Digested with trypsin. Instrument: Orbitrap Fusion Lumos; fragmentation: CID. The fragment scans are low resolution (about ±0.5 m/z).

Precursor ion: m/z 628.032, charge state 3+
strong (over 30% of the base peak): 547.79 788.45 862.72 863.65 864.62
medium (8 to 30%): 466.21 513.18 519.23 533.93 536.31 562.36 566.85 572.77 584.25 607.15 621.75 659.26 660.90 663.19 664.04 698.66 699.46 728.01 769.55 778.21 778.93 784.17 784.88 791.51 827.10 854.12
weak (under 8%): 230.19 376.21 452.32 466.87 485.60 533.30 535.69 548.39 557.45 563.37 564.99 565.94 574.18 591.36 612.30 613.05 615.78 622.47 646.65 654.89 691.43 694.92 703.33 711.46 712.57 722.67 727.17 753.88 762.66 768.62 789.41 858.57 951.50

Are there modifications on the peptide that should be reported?
Yes, it carries a TMT 6/10/11-plex tag on the N-terminus, carbamidomethylation on C2, a TMT 6/10/11-plex tag on K4 and a TMT 6/10/11-plex tag on K9.

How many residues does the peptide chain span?
9 residues long.

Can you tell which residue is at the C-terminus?
The residue is lysine (K).

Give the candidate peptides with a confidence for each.
(tmt)-AC(cam)IK(tmt)YPEWK(tmt)
Confidence: 99%

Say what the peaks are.
m/z 376.21: y1
m/z 466.21: b4++
m/z 547.79: b5++
m/z 562.36: y2
m/z 563.37: y2 13C
m/z 574.18: b3
m/z 654.89: y6++
m/z 660.90: b7++
m/z 691.43: y3
m/z 711.46: y7++
m/z 753.88: b8++
m/z 788.45: y4
m/z 789.41: y4 13C
m/z 791.51: y8++
m/z 951.50: y5

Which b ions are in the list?
b3, b4, b5, b7 and b8.

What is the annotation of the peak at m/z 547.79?
The identity of the m/z 547.79 peak is b5++: the first 5 residues (ACIKY), charge 2+.